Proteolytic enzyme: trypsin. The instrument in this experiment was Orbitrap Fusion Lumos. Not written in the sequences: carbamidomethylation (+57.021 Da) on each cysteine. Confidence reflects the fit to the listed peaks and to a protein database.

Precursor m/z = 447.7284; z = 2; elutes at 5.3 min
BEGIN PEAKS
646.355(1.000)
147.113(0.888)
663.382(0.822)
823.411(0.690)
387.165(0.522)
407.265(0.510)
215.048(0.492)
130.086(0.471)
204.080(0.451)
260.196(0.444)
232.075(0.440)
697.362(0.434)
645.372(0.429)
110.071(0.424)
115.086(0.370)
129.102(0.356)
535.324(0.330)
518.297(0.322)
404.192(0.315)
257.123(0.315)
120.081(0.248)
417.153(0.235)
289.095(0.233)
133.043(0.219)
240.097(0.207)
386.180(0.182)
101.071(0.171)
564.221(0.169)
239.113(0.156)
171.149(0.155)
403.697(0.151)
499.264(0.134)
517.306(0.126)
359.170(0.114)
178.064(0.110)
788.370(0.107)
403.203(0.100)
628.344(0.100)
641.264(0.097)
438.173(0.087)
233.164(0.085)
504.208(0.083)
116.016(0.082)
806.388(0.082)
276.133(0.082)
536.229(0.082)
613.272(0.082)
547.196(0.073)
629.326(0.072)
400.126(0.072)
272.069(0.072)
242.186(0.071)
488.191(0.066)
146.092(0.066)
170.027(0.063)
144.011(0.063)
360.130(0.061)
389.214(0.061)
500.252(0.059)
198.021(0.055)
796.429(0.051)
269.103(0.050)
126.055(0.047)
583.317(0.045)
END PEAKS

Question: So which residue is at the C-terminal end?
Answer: Lysine, written K.

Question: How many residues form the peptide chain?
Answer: Number of residues: 7.

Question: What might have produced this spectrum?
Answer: ACQQFLK
ID confidence: 99%
Close rivals: nothing close

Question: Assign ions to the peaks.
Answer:
- 101.07: immonium Q
- 120.08: immonium F
- 129.10: y1-H2O+
- 130.09: y1-NH3+
- 133.04: immonium C(cam)
- 147.11: y1+
- 204.08: a2+
- 232.08: b2+
- 242.19: y2-H2O+
- 257.12: int QQ
- 260.20: y2+
- 276.13: int QF
- 289.10: int CQ
- 360.13: b3+
- 403.70: y6-NH3++
- 404.19: int QQF
- 407.27: y3+
- 417.15: int CQQ
- 488.19: b4+
- 518.30: y4-NH3+
- 535.32: y4+
- 564.22: int CQQF
- 646.36: y5-NH3+
- 663.38: y5+
- 806.39: y6-NH3+
- 823.41: y6+

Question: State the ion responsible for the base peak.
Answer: At m/z 646.355: y5-NH3+, corresponding to the last 5 residues (QQFLK), charge 1+ after loss of ammonia.